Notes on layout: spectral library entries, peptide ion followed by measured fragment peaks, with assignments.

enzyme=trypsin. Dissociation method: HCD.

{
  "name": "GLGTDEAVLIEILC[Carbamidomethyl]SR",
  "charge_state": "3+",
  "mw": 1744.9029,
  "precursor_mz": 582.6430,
  "msms": [
  {"x": 136.076, "abundance": 64},
  {"x": 143.118, "abundance": 521, "assignment": "a2"},
  {"x": 171.113, "abundance": 189, "assignment": "b2"},
  {"x": 175.119, "abundance": 149, "assignment": "y1"},
  {"x": 187.144, "abundance": 75},
  {"x": 199.181, "abundance": 132, "assignment": "int. LI-CO"},
  {"x": 201.123, "abundance": 79},
  {"x": 215.139, "abundance": 137, "assignment": "int. IE-CO"},
  {"x": 227.175, "abundance": 72, "assignment": "int. LI"},
  {"x": 243.134, "abundance": 134, "assignment": "int. IE"},
  {"x": 245.077, "abundance": 77, "assignment": "int. DE"},
  {"x": 262.151, "abundance": 153, "assignment": "y2"},
  {"x": 316.114, "abundance": 149, "assignment": "int. DEA"},
  {"x": 356.218, "abundance": 69, "assignment": "int. LIE"},
  {"x": 405.155, "abundance": 116, "assignment": "y3-NH3"},
  {"x": 422.182, "abundance": 649, "assignment": "y3"},
  {"x": 456.173, "abundance": 66},
  {"x": 535.266, "abundance": 869, "assignment": "y4"},
  {"x": 537.264, "abundance": 73},
  {"x": 555.242, "abundance": 92, "assignment": "b6-H2O"},
  {"x": 573.245, "abundance": 80},
  {"x": 626.281, "abundance": 110, "assignment": "b7-H2O"},
  {"x": 644.290, "abundance": 84, "assignment": "b7"},
  {"x": 648.350, "abundance": 707, "assignment": "y5"},
  {"x": 675.323, "abundance": 135},
  {"x": 682.387, "abundance": 86},
  {"x": 686.334, "abundance": 78},
  {"x": 725.346, "abundance": 192, "assignment": "b8-H2O"},
  {"x": 743.358, "abundance": 211, "assignment": "b8"},
  {"x": 752.353, "abundance": 76},
  {"x": 759.384, "abundance": 110, "assignment": "y6-H2O"},
  {"x": 760.376, "abundance": 85},
  {"x": 777.393, "abundance": 1000, "assignment": "y6"},
  {"x": 822.387, "abundance": 88},
  {"x": 823.391, "abundance": 179},
  {"x": 838.428, "abundance": 109, "assignment": "b9-H2O"},
  {"x": 856.438, "abundance": 120, "assignment": "b9"},
  {"x": 890.477, "abundance": 366, "assignment": "y7"},
  {"x": 1003.559, "abundance": 205, "assignment": "y8"},
  {"x": 1102.618, "abundance": 73}
]
}
Conf.: 0.99